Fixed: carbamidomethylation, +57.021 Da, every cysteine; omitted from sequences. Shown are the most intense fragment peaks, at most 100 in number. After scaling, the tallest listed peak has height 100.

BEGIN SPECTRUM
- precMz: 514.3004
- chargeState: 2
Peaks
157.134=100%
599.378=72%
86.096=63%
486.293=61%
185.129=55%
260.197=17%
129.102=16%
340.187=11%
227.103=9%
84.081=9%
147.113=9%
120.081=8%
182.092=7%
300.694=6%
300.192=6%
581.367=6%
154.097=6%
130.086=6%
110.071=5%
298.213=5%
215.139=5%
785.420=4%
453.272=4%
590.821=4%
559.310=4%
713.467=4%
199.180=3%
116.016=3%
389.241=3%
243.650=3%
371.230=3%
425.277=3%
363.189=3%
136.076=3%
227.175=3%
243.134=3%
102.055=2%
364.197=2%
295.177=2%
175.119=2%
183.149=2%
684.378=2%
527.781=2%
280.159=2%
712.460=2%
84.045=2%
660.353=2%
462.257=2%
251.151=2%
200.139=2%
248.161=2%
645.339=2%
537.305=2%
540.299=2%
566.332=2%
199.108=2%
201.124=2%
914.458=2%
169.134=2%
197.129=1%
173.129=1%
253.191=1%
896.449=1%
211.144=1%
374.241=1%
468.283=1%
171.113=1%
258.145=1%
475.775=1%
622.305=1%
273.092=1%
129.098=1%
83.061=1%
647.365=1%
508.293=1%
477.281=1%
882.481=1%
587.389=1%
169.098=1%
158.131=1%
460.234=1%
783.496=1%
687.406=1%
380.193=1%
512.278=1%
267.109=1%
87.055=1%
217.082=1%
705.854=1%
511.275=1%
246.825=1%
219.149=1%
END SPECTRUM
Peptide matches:
* PELIIN[Deamidated]SIK | 90%
PTMs: deamidation on N6 | Precursor mass error: -9.6 ppm | Share of listed intensity explained: 25% | Measured neutral mass: 1026.586 Da
Explained peaks: 86.096 = imm. L/I | 260.197 = y2 | 129.102 = y1-H2O | 340.187 = b3 | 227.103 = b2 | 84.081 = imm. K-NH3 | 147.113 = y1 | 130.086 = y1-NH3 | 453.272 = b4 | 425.277 = a4 | 102.055 = imm. E | 84.045 = imm. E-H2O | 462.257 = y4 | 199.108 = a2 | 783.496 = y7-H2O

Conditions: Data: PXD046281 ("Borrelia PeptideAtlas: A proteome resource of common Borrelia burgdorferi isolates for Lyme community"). The sample under study is from Borreliella burgdorferi. The sample: run type: fraction series; strain: B31-5A4; extract: total proteome, high pH reversed-phase fractionation; fraction: fraction 3.